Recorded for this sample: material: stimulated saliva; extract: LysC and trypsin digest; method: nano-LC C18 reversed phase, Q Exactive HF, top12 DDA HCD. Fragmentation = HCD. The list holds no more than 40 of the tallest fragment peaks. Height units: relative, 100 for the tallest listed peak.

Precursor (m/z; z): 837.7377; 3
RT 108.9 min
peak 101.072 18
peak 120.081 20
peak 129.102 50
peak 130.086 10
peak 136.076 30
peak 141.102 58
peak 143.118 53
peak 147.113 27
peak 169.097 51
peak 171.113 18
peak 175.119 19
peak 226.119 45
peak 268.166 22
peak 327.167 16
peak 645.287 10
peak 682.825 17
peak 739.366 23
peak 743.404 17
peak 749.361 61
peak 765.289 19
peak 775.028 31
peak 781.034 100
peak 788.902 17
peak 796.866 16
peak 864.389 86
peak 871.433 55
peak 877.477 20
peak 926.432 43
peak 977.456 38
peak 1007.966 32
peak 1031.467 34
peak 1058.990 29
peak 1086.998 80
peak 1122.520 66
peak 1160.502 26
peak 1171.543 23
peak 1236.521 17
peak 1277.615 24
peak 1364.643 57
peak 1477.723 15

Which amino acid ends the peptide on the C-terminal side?
K (lysine).

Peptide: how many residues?
Number of residues: 24.

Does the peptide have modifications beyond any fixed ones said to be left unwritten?
Yes, namely carbamidomethylation on C8, deamidation on N17 and carbamidomethylation on C20.

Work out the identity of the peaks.
y1 +K	147.113
y7	749.361
y8 +N[+0.9840]	864.389
y9 +I	977.456
y12 +GDK	1277.615
y13 +S	1364.643
y13^2+	682.825
y14 +I	1477.723
y14^2+	739.366
y15^2+ +V	788.902
y17^2+ +C[+57.0215]D	926.432
y18^2+ +Y	1007.966
y20^2+ +GT	1086.998
y21^2+ +A	1122.520
y22^3+ +P	781.034
b2 +GL	171.113
b3 +P	268.166
y1-18	129.102
y1-17	130.086
a2	143.118
internal PA-28	141.102
internal PA	169.097
internal PAG	226.119
internal PAGT	327.167
imm Y	136.076

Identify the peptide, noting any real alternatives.
GLPAGTYC[+57.0215]DVISGDKIN[+0.9840]GNC[+57.0215]TGIK
Estimated probability: 0.99